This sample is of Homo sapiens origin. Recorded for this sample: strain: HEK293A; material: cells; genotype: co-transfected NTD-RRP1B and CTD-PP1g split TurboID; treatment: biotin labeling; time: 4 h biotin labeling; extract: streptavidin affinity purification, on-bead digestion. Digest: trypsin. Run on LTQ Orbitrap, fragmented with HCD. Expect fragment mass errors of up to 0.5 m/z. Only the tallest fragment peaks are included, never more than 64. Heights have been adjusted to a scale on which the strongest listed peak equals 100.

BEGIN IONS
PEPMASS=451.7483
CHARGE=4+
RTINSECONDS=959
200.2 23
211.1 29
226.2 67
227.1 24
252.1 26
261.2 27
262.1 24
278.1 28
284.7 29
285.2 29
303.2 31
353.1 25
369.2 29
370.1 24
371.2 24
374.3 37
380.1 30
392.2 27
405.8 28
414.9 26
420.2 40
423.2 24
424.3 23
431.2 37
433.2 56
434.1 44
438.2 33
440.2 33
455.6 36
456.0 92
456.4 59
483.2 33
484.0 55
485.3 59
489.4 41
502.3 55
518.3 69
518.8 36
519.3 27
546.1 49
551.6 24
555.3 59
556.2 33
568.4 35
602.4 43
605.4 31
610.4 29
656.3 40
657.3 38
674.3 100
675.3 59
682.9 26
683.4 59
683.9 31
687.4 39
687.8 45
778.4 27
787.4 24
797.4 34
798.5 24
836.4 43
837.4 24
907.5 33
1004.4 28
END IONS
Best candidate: AKSSTATHPPGPAVQLNK - almost certain
Chemical formula: C78H130N24O25 | Calculated monoisotopic mass: 1802.9639 Da | Mass error: +0.1 ppm | Bonds covered: 5 of 17 | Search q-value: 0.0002 | Protein's organism: Homo sapiens | Precursor neutral mass: 1802.964 Da | Residues the ladder does not order: A1-K2, S3-G11, P12-A13, Q15-L16, N17-K18
Fragment matches:
b2 200.2
y2 261.2
y3 or b4 374.3
y4 502.3
b11 2+ 518.3
b13 2+ 602.4